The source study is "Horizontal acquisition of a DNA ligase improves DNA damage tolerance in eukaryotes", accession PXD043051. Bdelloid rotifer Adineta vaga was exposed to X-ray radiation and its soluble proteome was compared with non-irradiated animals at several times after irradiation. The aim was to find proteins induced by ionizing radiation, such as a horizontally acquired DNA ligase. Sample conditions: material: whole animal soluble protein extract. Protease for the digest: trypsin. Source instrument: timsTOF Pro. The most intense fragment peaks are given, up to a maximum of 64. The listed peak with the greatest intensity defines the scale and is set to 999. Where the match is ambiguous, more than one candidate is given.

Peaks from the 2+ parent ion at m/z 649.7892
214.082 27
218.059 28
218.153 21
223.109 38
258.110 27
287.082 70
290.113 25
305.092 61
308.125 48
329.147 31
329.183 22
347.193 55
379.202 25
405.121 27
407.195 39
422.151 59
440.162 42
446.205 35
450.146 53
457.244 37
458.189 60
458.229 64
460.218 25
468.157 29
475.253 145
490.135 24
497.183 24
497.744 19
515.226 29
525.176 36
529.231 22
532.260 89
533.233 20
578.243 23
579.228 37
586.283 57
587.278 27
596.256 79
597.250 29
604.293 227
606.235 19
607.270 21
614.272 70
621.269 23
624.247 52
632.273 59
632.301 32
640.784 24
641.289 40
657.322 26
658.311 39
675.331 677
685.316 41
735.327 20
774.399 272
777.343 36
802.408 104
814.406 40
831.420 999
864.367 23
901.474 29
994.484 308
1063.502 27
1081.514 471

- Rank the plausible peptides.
  GC[Carbamidomethyl]SYGVAEQEAK (prob. 99%)

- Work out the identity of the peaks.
    218.153 y2+
  347.193 y3+
  475.253 y4+
  604.293 y5+
  675.331 y6+
  774.399 y7+
  831.420 y8+
  994.484 y9+
  497.744 y9++
  1081.514 y10+
  621.269 y11++
  218.059 b2+
  305.092 b3+
  468.157 b4+
  525.176 b5+
  624.247 b6+
  329.183 y3-H2O+
  457.244 y4-H2O+
  458.229 y4-NH3+
  586.283 y5-H2O+
  657.322 y6-H2O+
  658.311 y6-NH3+
  1063.502 y10-H2O+
  532.260 y10-H2O++
  287.082 b3-H2O+
  450.146 b4-H2O+
  606.235 b6-H2O+
  440.162 a4+
  497.183 a5+
  640.784 precursor-H2O++
  258.110 int EQ
  290.113 int SYG-H2O
  308.125 int SYG
  329.147 int AEQ
  407.195 int SYGV
  458.189 int AEQE

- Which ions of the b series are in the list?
  b2, b3, b4, b5 and b6.